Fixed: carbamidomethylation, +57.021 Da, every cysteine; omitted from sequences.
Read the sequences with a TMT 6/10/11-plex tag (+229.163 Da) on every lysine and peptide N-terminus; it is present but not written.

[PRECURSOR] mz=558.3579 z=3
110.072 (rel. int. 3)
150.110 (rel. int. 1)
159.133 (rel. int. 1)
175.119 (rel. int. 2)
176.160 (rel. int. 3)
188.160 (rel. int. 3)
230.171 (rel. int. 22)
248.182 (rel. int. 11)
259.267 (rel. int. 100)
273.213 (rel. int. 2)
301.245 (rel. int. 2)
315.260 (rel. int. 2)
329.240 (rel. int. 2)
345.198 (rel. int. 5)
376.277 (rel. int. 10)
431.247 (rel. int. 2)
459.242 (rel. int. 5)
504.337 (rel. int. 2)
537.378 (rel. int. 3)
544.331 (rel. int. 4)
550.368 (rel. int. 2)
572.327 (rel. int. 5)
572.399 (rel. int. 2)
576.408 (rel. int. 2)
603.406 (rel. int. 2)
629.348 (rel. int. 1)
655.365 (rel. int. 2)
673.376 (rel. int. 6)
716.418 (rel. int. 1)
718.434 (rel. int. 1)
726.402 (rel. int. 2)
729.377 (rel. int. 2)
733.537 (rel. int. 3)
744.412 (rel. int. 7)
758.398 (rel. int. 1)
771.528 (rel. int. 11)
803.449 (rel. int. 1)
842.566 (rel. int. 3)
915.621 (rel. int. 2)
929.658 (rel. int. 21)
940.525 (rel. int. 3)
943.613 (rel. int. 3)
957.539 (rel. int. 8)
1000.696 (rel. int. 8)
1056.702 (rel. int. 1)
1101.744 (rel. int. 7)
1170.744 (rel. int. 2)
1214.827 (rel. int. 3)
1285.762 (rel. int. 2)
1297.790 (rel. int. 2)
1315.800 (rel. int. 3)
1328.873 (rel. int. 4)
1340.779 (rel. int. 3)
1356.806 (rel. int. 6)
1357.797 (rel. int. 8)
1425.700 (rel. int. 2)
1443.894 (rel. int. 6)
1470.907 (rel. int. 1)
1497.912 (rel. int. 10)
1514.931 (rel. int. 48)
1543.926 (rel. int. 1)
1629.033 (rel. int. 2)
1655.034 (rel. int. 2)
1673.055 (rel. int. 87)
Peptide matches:
  DNLTAPVKK, 0.99
Modified residues: only the fixed ones
Theoretical neutral mass: 1672.0492 Da
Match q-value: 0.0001
Protein's organism: Bacillus subtilis
Observed mass: 1672.052 Da
Order taken from the database: P6-V7
Annotation:
230.171	whole tag
345.198	b1
376.277	y1
431.247	a2
459.242	b2
544.331	a3
572.327	b3
655.365	b4-H2O
673.376	b4
716.418	a5
726.402	b5-H2O
733.537	y2
744.412	b5
929.658	y4
940.525	b7
1000.696	y5
1101.744	y6
1214.827	y7
1297.790	b8
1328.873	y8
1673.055	precursor

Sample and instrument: The analysed material came from Bacillus subtilis PY79. Recorded for this sample: strain: PY79; material: mature spores; extract: high pH reversed-phase peptide fraction; fraction: 6. enzyme=trypsin. Recorded on Orbitrap Fusion.